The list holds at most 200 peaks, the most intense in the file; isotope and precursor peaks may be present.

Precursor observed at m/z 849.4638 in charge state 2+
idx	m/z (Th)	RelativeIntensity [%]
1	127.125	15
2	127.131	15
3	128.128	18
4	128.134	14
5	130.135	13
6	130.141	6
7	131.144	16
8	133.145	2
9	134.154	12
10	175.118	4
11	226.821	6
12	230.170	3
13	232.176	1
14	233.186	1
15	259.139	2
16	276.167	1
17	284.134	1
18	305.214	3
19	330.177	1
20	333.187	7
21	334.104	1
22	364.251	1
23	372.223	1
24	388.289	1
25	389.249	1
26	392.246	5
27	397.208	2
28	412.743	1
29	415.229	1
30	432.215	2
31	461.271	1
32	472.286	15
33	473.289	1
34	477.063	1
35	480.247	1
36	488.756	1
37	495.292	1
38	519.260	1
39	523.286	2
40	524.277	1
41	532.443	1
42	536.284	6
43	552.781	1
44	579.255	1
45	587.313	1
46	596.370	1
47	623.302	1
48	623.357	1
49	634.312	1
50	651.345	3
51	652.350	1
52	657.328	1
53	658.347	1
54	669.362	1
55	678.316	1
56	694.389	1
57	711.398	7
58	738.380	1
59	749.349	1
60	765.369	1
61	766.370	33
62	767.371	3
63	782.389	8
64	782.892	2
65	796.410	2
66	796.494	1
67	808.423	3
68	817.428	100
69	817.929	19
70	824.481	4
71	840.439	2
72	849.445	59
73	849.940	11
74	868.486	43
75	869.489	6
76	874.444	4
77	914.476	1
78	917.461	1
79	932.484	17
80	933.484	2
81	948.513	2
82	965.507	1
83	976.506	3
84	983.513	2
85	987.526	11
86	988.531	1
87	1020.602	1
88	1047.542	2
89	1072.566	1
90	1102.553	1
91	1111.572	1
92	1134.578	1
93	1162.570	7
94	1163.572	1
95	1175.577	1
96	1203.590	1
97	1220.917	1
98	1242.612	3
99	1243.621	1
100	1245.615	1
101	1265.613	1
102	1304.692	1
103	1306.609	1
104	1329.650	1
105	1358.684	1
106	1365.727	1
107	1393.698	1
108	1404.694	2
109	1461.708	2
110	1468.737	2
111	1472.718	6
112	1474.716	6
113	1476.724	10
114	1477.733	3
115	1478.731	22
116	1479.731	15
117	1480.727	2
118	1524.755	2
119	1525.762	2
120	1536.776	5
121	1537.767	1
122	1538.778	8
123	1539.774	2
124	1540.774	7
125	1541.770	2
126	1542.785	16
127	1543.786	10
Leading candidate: [TMTpro]-KYDIPVVMDSAR (50%); K[TMTpro]YDIPVVMDSAR (40%)
Positional isomers that this scan does not fully resolve.
Matched peaks for the leading candidate:
127.125 → tag reporter
127.131 → tag reporter
128.128 → tag reporter
128.134 → tag reporter
130.135 → tag reporter
130.141 → tag reporter
131.144 → tag reporter
133.145 → tag reporter
134.154 → tag reporter
175.118 → y1
305.214 → intact tag
333.187 → y3
579.255 → y5
596.370 → b2
678.316 → y6
711.398 → b3
824.481 → b4
874.444 → y8
987.526 → y9
988.531 → y9 iso1
1020.602 → b6
1102.553 → y10
1265.613 → y11
1365.727 → b9

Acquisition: Protein digestion was performed with trypsin. Instrument of acquisition: Orbitrap Fusion Lumos.